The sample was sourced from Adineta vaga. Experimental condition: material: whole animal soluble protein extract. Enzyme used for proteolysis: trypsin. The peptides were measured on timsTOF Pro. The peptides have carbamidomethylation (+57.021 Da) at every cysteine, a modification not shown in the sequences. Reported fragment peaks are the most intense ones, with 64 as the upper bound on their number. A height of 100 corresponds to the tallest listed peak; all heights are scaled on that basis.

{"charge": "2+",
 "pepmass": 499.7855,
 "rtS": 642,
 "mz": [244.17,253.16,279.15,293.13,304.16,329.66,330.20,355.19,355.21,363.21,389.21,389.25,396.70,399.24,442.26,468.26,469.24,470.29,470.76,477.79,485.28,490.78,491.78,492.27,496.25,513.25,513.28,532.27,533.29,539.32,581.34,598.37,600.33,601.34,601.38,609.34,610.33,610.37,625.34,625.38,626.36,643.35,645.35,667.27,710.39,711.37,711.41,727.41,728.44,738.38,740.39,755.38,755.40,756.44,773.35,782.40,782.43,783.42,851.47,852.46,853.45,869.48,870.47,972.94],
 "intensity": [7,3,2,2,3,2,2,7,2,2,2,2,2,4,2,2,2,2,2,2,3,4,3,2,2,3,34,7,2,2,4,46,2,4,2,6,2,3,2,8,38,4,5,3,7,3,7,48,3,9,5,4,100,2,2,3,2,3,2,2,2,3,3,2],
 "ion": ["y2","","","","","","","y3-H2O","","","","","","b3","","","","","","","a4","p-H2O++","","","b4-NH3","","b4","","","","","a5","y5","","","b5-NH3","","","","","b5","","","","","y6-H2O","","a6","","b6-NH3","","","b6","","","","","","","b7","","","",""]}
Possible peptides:
- RLENIEPK - 95%
Modified residues: none; Elemental formula: C43H75N13O14; Monoisotopic mass: 997.5556 Da; Mass error: +0.8 ppm; Backbone bonds with an ion: 5 of 7; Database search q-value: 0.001; Observed mass: 997.556 Da